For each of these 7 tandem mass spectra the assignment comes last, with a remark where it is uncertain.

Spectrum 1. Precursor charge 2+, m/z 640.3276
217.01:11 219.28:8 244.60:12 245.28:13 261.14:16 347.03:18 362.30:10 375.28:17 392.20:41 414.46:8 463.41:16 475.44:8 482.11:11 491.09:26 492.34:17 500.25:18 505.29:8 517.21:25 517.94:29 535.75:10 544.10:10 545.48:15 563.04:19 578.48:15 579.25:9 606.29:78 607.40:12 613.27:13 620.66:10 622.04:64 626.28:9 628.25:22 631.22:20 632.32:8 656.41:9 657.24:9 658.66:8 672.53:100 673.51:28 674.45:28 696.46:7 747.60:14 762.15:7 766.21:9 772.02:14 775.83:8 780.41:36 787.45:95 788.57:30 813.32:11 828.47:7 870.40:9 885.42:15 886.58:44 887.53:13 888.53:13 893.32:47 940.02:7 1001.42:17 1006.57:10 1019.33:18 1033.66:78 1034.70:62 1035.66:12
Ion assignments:
| m/z | ion |
|---|---|
| 261.14 | y2 |
| 392.20 | y3 |
| 500.25 | b5 |
| 505.29 | y4 |
| 606.29 | y5 |
| 607.40 | y5 isotope |
| 631.22 | precursor-H2O++ |
| 656.41 | b6-H2O |
| 674.45 | b6 |
| 762.15 | y6-H2O |
| 780.41 | y6 |
| 870.40 | b8-H2O |
| 888.53 | b8 |
| 893.32 | y7 |
| 1001.42 | b9-H2O |
| 1006.57 | y8 |
| 1019.33 | b9 |
Sequences that fit:
1. DGTILC[+71.0371]TLMNK, 90%
Protein match: Calponin-2 (CNN2, Q99439)

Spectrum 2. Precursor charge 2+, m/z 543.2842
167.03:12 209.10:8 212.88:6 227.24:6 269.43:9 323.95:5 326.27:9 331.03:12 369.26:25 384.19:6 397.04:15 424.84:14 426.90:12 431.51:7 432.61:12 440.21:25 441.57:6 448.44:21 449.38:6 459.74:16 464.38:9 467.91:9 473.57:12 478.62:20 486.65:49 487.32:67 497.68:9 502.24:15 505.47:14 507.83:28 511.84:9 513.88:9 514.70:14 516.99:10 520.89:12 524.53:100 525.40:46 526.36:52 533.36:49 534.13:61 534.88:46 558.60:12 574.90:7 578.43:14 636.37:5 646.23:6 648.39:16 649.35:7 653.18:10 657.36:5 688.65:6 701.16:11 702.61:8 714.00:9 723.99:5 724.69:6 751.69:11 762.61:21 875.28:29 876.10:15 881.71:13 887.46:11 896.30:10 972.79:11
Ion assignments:
| m/z | ion |
|---|---|
| 486.65 | y9++ |
| 648.39 | y6 |
| 649.35 | y6 isotope |
| 875.28 | y8 |
| 876.10 | y8 isotope |
Sequences that fit:
1. IPLNNGAGC[+71.0371]R, 90%
Protein match: Endoplasmic reticulum-Golgi intermediate compartment protein 1 (ERGIC1, Q969X5)

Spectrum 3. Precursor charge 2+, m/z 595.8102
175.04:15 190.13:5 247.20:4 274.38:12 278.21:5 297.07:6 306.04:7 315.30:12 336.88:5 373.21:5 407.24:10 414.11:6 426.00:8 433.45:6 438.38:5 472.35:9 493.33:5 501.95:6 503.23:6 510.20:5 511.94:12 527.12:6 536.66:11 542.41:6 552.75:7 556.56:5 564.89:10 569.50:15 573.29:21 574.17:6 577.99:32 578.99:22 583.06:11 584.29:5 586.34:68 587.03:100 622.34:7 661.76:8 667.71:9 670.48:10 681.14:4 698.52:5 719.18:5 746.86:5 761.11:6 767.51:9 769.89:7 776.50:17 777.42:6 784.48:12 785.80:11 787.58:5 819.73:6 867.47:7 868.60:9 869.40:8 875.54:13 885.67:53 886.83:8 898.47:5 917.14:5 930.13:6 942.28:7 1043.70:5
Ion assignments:
| m/z | ion |
|---|---|
| 175.04 | y1 |
| 274.38 | y2 |
| 278.21 | a2 |
| 306.04 | b2 |
| 373.21 | y3 |
| 407.24 | b3 |
| 472.35 | y4 |
| 493.33 | a4 |
| 503.23 | b4-H2O |
| 569.50 | y5 |
| 587.03 | precursor-H2O++ |
| 622.34 | b5 |
| 670.48 | y6 |
| 719.18 | b6 |
| 767.51 | y7-NH3 |
| 784.48 | y7 |
| 867.47 | y8-H2O |
| 868.60 | y8-NH3 |
| 885.67 | y8 |
| 886.83 | y8 isotope |
Sequences that fit:
1. C[+71.0371]MTNTPVVVR, 90%
Protein match: Pyrroline-5-carboxylate reductase 1, mitochondrial (PYCR1, P32322)

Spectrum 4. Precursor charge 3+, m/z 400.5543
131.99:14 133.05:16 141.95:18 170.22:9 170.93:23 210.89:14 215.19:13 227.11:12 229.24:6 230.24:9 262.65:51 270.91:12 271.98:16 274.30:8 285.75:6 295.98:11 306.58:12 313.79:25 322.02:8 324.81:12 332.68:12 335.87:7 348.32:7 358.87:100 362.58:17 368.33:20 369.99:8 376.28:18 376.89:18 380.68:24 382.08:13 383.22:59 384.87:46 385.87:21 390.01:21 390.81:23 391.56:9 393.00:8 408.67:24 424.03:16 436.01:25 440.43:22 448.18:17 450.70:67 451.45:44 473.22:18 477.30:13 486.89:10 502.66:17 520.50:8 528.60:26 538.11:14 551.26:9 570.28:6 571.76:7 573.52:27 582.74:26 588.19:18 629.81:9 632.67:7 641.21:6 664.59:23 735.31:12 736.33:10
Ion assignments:
| m/z | ion |
|---|---|
| 271.98 | y2 |
| 285.75 | b6++ |
| 358.87 | y7++ or y3 |
| 408.67 | y8++ |
| 570.28 | b6 |
Sequences that fit:
1. APSQVSISASPR, 90%
Precursor mass error: +8.7 ppm | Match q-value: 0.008 | Protein match: Neuron navigator 2 (NAV2, Q8IVL1)

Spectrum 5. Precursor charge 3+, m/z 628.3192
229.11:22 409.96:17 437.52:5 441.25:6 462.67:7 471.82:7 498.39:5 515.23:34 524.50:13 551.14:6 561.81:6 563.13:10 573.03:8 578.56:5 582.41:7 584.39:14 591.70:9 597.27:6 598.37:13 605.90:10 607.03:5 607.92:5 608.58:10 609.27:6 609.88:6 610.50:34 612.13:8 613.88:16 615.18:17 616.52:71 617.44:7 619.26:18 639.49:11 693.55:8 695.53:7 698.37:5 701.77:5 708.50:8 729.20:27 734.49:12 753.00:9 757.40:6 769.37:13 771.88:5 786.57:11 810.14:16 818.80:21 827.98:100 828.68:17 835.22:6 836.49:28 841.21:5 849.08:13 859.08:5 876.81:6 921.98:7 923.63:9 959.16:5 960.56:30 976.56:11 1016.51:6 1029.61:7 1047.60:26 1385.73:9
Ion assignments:
| m/z | ion |
|---|---|
| 471.82 | b8-H2O++ |
| 498.39 | b4 |
| 515.23 | b9-H2O++ |
| 524.50 | b9++ or y4 |
| 610.50 | b5-NH3 |
| 693.55 | y12++ |
| 836.49 | y7 |
| 923.63 | y8 |
| 960.56 | b8 |
| 1029.61 | b9-H2O |
| 1047.60 | b9 |
| 1385.73 | y12 |
Sequences that fit:
1. KKLQEM[Oxidation]VSSIQASM[Oxidation]DR, 80%

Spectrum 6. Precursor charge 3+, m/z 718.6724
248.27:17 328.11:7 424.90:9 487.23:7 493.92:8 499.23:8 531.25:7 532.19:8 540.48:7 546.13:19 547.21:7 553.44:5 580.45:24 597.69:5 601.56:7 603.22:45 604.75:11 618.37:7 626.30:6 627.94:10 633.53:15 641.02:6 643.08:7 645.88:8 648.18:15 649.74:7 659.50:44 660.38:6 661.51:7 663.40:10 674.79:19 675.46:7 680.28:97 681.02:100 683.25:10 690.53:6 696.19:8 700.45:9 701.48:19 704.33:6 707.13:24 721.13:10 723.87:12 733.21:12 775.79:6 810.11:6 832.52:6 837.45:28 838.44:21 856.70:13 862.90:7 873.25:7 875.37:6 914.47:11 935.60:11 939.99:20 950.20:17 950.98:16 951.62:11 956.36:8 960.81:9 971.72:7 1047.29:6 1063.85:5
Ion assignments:
| m/z | ion |
|---|---|
| 328.11 | b3 |
| 487.23 | y4-H2O |
| 546.13 | b9++ |
| 603.22 | b10++ |
| 648.18 | y16+++ |
| 659.50 | b11++ |
| 663.40 | b6-H2O |
| 680.28 | y17+++ |
| 690.53 | y6 |
| 723.87 | b12-H2O++ |
| 733.21 | b12++ |
| 837.45 | y7 |
| 856.70 | y14++ |
| 939.99 | b16++ |
| 971.72 | y16++ |
Sequences that fit:
1. DPDDHTVC[+71.0371]HLLFANQTEK, 90%
Protein match: NADH-cytochrome b5 reductase 3 (CYB5R3, P00387)

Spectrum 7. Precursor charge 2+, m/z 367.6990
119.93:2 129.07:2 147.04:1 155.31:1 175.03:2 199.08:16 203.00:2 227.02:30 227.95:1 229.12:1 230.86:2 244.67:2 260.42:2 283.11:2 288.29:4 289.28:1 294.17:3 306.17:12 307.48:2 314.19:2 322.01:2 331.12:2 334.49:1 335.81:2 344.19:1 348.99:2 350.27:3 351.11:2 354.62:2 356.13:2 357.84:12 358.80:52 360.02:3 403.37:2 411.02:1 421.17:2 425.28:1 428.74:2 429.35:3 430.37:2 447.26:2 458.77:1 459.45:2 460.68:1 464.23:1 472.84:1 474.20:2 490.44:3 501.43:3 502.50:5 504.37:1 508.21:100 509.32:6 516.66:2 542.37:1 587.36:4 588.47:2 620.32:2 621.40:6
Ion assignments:
| m/z | ion |
|---|---|
| 227.02 | b2-H2O |
| 288.29 | y3-NH3 |
| 331.12 | a3 |
| 358.80 | precursor-H2O++ |
| 490.44 | y5 |
| 501.43 | b5 |
| 621.40 | y6 |
Sequences that fit:
1. IMNAASK, 95%
Precursor mass error: +5.7 ppm | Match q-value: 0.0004 | Protein match: Centrosomal protein of 152 kDa (CEP152, O94986)

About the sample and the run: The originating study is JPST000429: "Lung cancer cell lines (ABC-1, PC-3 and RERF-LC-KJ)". Taxonomy: Homo sapiens. Digestion enzyme: trypsin. The mass spectrometer used was LTQ Orbitrap, with CID as the fragmentation method. Fragment masses are of low resolution, good to about 0.5 m/z.